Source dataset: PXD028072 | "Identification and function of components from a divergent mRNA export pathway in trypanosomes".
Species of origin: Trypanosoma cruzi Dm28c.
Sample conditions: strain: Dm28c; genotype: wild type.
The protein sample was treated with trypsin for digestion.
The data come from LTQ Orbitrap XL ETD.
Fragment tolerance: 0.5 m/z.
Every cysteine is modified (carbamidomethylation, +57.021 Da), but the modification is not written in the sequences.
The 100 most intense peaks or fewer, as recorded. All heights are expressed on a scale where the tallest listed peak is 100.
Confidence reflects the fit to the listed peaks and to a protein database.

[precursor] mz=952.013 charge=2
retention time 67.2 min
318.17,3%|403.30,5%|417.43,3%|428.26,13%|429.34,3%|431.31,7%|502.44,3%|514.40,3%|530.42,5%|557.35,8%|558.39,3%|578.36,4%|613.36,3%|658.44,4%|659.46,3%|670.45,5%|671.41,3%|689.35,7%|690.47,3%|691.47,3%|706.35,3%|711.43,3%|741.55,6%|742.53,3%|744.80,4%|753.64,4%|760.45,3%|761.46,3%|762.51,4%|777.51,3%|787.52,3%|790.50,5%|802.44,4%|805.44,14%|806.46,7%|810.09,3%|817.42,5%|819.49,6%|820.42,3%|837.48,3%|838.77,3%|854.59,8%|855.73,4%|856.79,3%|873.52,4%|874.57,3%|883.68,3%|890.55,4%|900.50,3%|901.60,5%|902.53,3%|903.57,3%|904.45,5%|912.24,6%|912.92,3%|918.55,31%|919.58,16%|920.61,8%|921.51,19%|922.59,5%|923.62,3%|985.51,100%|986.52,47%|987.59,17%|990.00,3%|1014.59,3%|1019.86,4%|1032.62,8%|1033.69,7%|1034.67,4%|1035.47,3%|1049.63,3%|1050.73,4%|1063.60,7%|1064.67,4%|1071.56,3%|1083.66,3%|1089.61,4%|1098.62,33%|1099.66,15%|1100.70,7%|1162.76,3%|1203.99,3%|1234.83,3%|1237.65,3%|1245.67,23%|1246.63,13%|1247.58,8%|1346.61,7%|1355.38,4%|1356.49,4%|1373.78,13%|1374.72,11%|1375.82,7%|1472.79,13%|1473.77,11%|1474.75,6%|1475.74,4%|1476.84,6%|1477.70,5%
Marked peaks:
ion	m/z
b3	318.17
a4	403.30
y4	428.26
y4 M+1	429.34
b4	431.31
b5	530.42
y5	557.35
y5 M+1	558.39
b6	658.44
y6	670.45
y7	741.55
y7 M+1	742.53
a7	777.51
b7-H2O	787.52
b7	805.44
b7 M+1	806.46
a8	890.55
b8-H2O	900.50
b8-NH3	901.60
b8	918.55
b8 M+1	919.58
y9	985.51
y9 M+1	986.52
y10	1098.62
y10 M+1	1099.66
b10	1162.76
y11	1245.67
y11 M+1	1246.63
y12	1373.78
y12 M+1	1374.72
y13	1472.79
y13 M+1	1473.77
Top candidate: VM(ox)AIVQFLPM(ox)ALEGPVR
ID confidence: almost certain
Runners-up: none found
Modified residues: oxidation on M2 and oxidation on M10
Elemental formula: C86H143N21O23S2
Calculated mass: 1902.0107 Da
Bond coverage: 10 of 16
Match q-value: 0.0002
Species: Trypanosoma cruzi
Order not fixed by the main ion series: V1-A3, P9-M10, G14-R17